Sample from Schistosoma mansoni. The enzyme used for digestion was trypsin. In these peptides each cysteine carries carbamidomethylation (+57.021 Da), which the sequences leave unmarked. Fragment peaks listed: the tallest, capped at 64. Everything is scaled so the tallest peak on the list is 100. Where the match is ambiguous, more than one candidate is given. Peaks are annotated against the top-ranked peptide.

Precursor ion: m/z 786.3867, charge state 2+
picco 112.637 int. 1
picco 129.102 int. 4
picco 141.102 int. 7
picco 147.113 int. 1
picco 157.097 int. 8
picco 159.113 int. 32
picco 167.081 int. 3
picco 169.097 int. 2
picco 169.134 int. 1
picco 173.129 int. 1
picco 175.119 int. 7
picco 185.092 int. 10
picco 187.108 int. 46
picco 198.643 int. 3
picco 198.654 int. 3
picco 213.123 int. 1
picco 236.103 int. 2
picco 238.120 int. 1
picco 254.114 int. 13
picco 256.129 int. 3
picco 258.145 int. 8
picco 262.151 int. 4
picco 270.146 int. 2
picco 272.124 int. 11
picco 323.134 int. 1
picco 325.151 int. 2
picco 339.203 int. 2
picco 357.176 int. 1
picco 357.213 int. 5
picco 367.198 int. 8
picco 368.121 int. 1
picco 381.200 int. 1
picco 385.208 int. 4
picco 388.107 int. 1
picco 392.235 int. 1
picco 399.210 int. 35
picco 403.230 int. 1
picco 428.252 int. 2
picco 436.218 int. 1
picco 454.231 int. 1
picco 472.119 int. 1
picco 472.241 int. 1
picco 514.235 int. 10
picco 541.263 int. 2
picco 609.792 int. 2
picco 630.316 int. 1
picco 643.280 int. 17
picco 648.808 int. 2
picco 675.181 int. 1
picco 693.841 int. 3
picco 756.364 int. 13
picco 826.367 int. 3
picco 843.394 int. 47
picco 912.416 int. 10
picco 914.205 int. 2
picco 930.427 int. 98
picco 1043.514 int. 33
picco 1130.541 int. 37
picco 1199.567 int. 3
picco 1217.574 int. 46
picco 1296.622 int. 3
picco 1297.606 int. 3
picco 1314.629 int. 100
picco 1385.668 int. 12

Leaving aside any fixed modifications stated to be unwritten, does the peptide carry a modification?
No.

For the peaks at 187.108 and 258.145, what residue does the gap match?
Gap 71.037: alanine (A), residue mass 71.037.

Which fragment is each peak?
175.119 -> y1 +R, 262.151 -> y2 +S, 399.210 -> y3 +H, 514.235 -> y4 +D, 643.280 -> y5 +E, 756.364 -> y6 +I, 843.394 -> y7 +S, 930.427 -> y8 +S, 1043.514 -> y9 +L, 1130.541 -> y10 +S, 1217.574 -> y11 +S, 1314.629 -> y12 +P, 1385.668 -> y13 +A, 187.108 -> b2 +SV, 258.145 -> b3 +A, 381.200 -> y3-H2O, 826.367 -> y7-NH3, 912.416 -> y8-H2O, 1199.567 -> y11-H2O, 1296.622 -> y12-H2O, 1297.606 -> y12-NH3, 648.808 -> y12-H2O(2+), 169.097 -> b2-H2O, 159.113 -> a2, 157.097 -> internal-PS-CO, 167.081 -> internal-PS-H2O, 185.092 -> internal-PS, 238.120 -> internal-APS-H2O, 254.114 -> internal-PSS-H2O, 256.129 -> internal-APS, 272.124 -> internal-PSS, 385.208 -> internal-PSSL, 472.241 -> internal-PSSLS

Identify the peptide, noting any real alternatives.
SVAPSSLSSIEDHSR
How sure: 99%
Alternative assignments: n/a